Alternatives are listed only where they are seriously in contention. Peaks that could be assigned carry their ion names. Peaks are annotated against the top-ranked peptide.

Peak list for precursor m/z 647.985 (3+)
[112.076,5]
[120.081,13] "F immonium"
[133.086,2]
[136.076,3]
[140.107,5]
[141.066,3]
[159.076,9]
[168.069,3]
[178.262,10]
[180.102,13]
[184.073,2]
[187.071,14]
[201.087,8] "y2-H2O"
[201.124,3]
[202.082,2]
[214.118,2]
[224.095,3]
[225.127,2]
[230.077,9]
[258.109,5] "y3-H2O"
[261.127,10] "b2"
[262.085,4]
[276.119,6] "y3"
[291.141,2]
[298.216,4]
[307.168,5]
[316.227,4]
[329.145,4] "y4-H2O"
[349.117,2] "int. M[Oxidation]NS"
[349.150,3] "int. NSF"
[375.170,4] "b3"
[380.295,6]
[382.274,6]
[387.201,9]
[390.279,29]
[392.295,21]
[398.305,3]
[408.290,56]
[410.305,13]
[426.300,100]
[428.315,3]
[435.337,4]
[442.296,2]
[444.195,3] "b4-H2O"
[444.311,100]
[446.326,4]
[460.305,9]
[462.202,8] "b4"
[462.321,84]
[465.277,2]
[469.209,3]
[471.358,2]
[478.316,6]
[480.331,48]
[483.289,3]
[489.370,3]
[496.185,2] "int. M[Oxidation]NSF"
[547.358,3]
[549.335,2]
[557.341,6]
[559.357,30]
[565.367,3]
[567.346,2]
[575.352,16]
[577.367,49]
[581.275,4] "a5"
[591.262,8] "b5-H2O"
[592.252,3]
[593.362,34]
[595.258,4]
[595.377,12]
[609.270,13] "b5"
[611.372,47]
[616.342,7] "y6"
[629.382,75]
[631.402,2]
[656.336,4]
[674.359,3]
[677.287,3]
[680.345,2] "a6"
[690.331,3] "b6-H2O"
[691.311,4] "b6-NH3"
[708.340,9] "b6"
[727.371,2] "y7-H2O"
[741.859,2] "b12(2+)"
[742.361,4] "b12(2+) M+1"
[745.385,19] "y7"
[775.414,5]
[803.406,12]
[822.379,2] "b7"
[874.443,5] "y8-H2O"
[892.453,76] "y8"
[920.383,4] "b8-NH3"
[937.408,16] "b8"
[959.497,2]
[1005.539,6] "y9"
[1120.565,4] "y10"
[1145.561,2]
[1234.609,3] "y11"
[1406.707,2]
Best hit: IM[Oxidation]NSFVNDIFERIAGEA
Assignment confidence: 0.99
Formula: C85H132N22O28S
Calculated mass: 1940.9302 Da
Explained intensity: 21%
Cleavages seen: 12 of 16
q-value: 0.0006
Measured neutral mass: 1940.933 Da
Order not shown by the fragments: I1-M2, I13-A14, G15-A17

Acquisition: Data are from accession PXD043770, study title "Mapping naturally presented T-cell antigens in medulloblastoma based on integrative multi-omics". Sample: Homo sapiens. A protease was not used on the sample before the peptides were measured. The instrument in this experiment was Orbitrap Fusion Lumos; ions were fragmented by HCD.